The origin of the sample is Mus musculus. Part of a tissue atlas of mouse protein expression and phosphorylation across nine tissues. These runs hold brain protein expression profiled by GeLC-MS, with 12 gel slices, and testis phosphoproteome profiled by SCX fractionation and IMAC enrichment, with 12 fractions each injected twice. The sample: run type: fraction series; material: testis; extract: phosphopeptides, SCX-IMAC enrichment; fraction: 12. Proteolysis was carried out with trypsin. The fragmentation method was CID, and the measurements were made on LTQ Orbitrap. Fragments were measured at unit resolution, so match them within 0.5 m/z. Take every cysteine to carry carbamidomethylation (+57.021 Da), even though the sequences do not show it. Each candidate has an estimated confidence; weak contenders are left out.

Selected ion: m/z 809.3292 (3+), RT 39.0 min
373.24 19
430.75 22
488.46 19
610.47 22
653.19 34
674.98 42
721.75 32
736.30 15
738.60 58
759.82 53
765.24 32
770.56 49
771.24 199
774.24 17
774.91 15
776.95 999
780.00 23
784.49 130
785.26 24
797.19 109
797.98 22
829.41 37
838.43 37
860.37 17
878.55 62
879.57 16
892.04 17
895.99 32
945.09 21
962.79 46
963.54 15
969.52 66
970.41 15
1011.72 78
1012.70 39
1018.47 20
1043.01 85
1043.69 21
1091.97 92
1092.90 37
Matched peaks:
430.75: y7 2+
610.47: y10 2+
653.19: b5
771.24: y18 3+
776.95: p-H3PO4 3+
838.43: y14-H3PO4 2+
895.99: y15-H3PO4 2+
945.09: y15 2+
969.52: y16-H3PO4 2+
1043.01: y17-H3PO4 2+
1091.97: y17 2+
Suggested sequence: DKFFDEEES[+79.9663]EDDDRDVVTR (prob. 98%)
Mass error: +2.6 ppm
Share of listed intensity explained: 60%
Bonds covered: 6 of 18
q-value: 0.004
Organism: Mus musculus
Precursor neutral mass: 2424.966 Da
Residues whose order the peaks leave open: E6-S9, E10-D12, D13-R19